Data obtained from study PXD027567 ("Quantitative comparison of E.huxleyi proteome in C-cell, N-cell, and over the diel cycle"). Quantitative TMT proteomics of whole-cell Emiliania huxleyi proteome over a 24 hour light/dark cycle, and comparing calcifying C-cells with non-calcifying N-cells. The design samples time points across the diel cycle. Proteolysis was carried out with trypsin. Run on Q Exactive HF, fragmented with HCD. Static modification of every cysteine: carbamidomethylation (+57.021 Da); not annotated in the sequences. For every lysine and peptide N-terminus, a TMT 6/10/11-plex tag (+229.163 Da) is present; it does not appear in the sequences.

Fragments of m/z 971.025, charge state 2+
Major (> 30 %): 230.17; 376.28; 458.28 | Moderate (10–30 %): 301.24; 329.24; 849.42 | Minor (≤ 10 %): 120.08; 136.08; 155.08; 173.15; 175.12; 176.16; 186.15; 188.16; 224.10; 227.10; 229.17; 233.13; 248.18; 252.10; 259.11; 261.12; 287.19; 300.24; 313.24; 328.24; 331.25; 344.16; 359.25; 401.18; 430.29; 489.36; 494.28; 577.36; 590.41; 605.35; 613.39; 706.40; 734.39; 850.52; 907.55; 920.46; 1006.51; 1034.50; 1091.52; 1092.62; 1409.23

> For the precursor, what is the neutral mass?
Computed: 1940.035 Da. Method: (m/z − 1.00728) × 2.

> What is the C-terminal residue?
Lysine, i.e. K.

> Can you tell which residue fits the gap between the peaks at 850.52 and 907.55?
That is a gap of 57.03, so it matches glycine (G) (residue mass 57.02).

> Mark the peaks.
{"376.28": "y1", "489.36": "y2", "590.41": "y3", "850.52": "y5", "907.55": "y6", "1092.62": "y8", "329.24": "b1", "458.28": "b2", "605.35": "b3", "734.39": "b4", "849.42": "b5", "920.46": "b6", "1034.50": "b7", "1091.52": "b8", "359.25": "y1-NH3", "301.24": "a1", "430.29": "a2", "577.36": "a3", "706.40": "a4", "1006.51": "a7", "155.08": "internal-GP", "233.13": "internal-PY-CO", "261.12": "internal-PY", "120.08": "immonium F", "136.08": "immonium Y", "230.17": "tag ion"}

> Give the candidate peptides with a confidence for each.
VEFEDANGPYTIK, very strong, 99%

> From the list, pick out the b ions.
b1, b2, b3, b4, b5, b6, b7 and b8.